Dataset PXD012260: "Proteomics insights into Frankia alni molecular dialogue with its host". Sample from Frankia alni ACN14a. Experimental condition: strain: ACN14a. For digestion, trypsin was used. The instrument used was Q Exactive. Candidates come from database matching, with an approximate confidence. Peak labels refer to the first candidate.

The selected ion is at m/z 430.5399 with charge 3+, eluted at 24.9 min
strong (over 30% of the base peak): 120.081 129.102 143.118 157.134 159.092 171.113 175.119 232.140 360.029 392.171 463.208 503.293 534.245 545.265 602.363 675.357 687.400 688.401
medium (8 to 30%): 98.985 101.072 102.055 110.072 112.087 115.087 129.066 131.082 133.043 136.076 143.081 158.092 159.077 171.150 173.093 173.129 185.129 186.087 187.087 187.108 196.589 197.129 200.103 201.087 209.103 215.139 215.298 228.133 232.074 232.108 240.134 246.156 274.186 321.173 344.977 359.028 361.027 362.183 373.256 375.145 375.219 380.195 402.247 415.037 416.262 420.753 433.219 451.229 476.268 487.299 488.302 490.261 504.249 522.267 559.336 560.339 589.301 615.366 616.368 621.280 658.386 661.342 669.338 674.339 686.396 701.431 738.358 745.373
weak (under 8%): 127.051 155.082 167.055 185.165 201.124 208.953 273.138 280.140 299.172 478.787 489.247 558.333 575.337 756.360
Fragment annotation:
102.055  a1
110.072  imm H
112.087  imm R-NH3
120.081  imm F
133.043  imm C(cam)
158.092  y1-NH3
175.119  y1
196.589  y3++
215.139  a2
232.108  y4++
232.140  y2
280.140  internal-HAA
362.183  b3-H2O
375.145  y3-NH3
380.195  b3
392.171  y3
433.219  b4-H2O
451.229  b4
463.208  y4
522.267  b5
534.245  y5
621.280  y6
669.338  b6
738.358  b7-H2O
Candidate: ELHAAFSAAC(+57.02)GR (99%)
Calculated mass: 1288.5983 Da
Share of listed intensity explained: 31%
Backbone bonds with an ion: 9 of 11
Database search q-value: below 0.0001
Source protein: UDP-glucose 4-epimerase (galE, Q0RDT8)
Position in protein: 277-288
Taxon: Frankia alni